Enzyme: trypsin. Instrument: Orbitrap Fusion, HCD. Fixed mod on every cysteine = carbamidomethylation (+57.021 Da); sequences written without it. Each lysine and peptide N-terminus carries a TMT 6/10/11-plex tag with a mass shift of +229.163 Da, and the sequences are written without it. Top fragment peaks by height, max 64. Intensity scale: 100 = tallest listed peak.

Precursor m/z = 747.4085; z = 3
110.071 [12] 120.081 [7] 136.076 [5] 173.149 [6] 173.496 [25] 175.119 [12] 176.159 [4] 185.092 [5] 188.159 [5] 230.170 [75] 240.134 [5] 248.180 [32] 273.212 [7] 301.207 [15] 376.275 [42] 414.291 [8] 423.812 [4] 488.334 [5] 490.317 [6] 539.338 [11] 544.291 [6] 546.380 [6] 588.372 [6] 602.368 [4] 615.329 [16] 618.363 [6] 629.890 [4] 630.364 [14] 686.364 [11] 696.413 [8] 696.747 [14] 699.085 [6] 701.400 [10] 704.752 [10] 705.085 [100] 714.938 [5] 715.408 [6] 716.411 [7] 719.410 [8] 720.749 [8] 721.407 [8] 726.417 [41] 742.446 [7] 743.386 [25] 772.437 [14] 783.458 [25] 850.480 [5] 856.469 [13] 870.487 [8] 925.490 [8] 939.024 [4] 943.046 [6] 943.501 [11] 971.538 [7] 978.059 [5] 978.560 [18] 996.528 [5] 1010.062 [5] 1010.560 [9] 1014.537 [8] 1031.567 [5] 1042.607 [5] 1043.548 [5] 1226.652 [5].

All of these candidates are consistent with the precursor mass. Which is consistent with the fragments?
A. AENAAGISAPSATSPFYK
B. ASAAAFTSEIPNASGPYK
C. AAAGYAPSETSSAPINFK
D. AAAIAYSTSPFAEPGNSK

Best fit: A
Matched b and y ion counts: 14 for A, 3 for B, 2 for C and 3 for D.

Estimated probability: 90%
Marked peaks: 376.275 = y1, 539.338 = y2, 783.458 = y4, 870.487 = y5, 971.538 = y6, 1226.652 = y9, 301.207 = b1, 544.291 = b3, 615.329 = b4, 686.364 = b5, 743.386 = b6, 856.469 = b7, 943.501 = b8, 1014.537 = b9, 925.490 = b8-18, 996.528 = b9-18, 273.212 = a1, 120.081 = immonium F, 136.076 = immonium Y, 230.170 = tag ion